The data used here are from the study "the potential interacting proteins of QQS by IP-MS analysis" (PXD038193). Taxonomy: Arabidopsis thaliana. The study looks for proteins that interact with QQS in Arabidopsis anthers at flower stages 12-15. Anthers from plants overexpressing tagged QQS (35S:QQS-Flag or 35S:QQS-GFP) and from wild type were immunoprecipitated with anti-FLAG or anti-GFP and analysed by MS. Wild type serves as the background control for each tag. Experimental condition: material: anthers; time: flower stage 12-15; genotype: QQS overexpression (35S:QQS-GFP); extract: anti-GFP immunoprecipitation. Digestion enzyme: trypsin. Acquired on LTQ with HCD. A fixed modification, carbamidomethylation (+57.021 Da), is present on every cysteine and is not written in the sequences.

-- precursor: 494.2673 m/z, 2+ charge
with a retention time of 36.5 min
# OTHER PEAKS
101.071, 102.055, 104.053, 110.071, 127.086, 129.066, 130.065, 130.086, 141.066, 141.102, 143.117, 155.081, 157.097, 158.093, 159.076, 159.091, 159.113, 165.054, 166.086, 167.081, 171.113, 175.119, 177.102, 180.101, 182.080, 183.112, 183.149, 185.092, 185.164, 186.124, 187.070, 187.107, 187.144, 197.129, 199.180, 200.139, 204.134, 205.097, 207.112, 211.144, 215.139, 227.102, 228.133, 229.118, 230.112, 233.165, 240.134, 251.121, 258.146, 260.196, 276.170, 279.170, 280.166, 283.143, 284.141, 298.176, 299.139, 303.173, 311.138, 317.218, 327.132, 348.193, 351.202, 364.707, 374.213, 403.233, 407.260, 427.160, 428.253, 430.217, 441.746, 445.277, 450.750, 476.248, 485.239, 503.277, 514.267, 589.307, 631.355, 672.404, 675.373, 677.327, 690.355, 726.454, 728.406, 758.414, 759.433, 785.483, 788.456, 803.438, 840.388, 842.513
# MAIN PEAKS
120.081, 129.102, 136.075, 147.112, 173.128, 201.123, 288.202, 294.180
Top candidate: SPLTWDIR
Probability correct: 0.99
Mods: none | Elemental formula: C45H70N12O13 | Monoisotopic mass: 986.5185 Da | Precursor error: +1.5 ppm | Intensity explained: 16% | Residues whose order the peaks leave open: none
Ion assignments:
157.097: a2
158.093: y1-NH3
159.091: immonium W
167.081: b2-H2O
175.119: y1
185.092: b2
280.166: b3-H2O
288.202: y2
298.176: b3
403.233: y3
441.746: y7-H2O²⁺
450.750: y7²⁺
589.307: y4
690.355: y5
803.438: y6